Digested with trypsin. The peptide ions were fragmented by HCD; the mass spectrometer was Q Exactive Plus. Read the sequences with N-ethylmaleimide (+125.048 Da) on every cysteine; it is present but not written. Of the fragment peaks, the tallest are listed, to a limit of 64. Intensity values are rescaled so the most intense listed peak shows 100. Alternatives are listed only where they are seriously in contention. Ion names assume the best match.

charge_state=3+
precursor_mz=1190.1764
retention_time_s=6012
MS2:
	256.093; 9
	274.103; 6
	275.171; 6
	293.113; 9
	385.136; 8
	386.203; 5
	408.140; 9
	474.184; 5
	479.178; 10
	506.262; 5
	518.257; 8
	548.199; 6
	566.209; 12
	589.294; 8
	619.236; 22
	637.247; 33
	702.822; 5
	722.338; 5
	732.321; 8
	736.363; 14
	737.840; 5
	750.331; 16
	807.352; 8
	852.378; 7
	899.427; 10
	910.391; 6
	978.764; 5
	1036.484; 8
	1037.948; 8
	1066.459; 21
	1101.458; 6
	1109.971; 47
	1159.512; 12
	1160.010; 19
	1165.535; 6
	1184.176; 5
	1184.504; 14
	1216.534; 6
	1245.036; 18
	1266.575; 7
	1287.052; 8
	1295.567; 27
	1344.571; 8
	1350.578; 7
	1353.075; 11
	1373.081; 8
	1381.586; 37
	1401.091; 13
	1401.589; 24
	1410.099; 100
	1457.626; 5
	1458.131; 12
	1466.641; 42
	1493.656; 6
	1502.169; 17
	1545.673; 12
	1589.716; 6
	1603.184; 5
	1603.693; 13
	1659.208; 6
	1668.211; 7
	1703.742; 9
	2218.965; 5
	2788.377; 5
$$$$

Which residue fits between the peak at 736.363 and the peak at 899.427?
Difference 163.064, in line with tyrosine (Y) (residue mass 163.063).

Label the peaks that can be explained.
mz,ion
256.09,int. DSA-H2O
274.10,int. DSA
275.17,y2
293.11,int. YE
386.20,y3-H2O
408.14,int. YED
479.18,b4
518.26,y4
548.20,b5-H2O
566.21,b5
589.29,y5
619.24,b6-H2O
637.25,b6
722.34,a7
732.32,b7-H2O
736.36,y6
737.84,y12++
750.33,b7
807.35,b8
852.38,y14++
899.43,y7
1036.48,y8
1037.95,y18++
1066.46,y19++
1101.46,y20-NH3++
1109.97,y20++
1159.51,y21++
1160.01,y21++ M+1
1165.54,y9
1184.18,precursor-H2O+++
1184.50,precursor-NH3+++
1216.53,y22++
1245.04,y23++
1266.58,y10
1287.05,y24-NH3++
1295.57,y24++
1344.57,y25-NH3++
1350.58,b14
1353.08,y25++
1373.08,y26-NH3++
1381.59,y26++
1401.09,y27-H2O++
1401.59,y27-NH3++
1410.10,y27++
1458.13,y28-NH3++
1466.64,y28++
1493.66,y29-NH3++
1502.17,y29++
1545.67,y30++
1603.18,y31++
1603.69,y31++ M+1
1659.21,y32-NH3++
1703.74,y14

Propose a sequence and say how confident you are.
AYEDSALGGDTGNVSGGAQDDNAHTEHYFANEQK
Match confidence: 99%

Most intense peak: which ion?
That's y27++ at m/z 1410.099, in other words the last 27 residues (GGDTGNVSGGAQDDNAHTEHYFANEQK), charge 2+.

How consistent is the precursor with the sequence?
Error in ppm: +0.8 (calculated m/z 1190.1755).

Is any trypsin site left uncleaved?
It has none.

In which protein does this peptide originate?
Reticulon-like protein (Rtnl1, E1JHT6), residues 26 to 59.